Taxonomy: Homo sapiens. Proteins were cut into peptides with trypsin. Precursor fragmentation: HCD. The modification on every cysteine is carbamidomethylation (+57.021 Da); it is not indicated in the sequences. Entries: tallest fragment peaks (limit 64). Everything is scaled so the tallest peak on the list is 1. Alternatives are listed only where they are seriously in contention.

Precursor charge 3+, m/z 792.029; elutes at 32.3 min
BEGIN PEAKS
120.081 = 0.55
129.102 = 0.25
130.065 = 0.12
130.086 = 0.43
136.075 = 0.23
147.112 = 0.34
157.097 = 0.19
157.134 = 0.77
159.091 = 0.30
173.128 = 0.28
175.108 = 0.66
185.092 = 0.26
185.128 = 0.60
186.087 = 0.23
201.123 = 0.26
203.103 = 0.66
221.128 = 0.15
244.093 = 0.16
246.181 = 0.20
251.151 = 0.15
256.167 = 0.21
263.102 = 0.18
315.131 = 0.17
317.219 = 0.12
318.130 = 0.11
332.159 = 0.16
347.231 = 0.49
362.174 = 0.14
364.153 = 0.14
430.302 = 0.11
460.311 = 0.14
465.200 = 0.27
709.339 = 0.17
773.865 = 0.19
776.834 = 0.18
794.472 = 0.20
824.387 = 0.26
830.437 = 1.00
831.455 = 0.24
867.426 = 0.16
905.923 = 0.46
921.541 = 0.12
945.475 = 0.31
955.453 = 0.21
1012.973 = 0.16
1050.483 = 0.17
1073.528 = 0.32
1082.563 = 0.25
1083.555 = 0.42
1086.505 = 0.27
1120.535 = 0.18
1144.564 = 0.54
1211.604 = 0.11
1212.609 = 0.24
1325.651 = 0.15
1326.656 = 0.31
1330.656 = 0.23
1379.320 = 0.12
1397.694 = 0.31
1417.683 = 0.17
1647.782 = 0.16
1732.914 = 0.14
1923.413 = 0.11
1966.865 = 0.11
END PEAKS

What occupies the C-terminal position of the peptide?
That is lysine (K).

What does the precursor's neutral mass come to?
From (m/z − 1.00728) × 3 we get 2373.065 Da.

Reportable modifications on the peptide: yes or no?
No reportable modification.

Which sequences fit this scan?
TTFDVYTESWAQDPSQENKK 0.99

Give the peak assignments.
[(120.081, "Imm-F"), (129.102, "y1-H2O"), (130.086, "y1-NH3"), (136.075, "Imm-Y"), (147.112, "y1"), (159.091, "Imm-W"), (175.108, "a2"), (185.092, "b2-H2O"), (203.103, "b2"), (244.093, "int. QD"), (263.102, "int. FD"), (315.131, "int. AQD"), (318.130, "int. TES"), (332.159, "b3-H2O"), (362.174, "int. FDV"), (364.153, "int. TFD"), (465.200, "b4"), (709.339, "y12(2+)"), (773.865, "y13(2+)"), (824.387, "y14(2+)"), (830.437, "y7"), (905.923, "y15(2+)"), (945.475, "y8"), (955.453, "y16(2+)"), (1012.973, "y17(2+)"), (1073.528, "y9"), (1086.505, "y18(2+)"), (1144.564, "y10"), (1330.656, "y11"), (1417.683, "y12"), (1647.782, "y14")]

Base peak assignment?
The identity of the m/z 830.437 peak is y7: the last 7 residues (PSQENKK), charge 1+.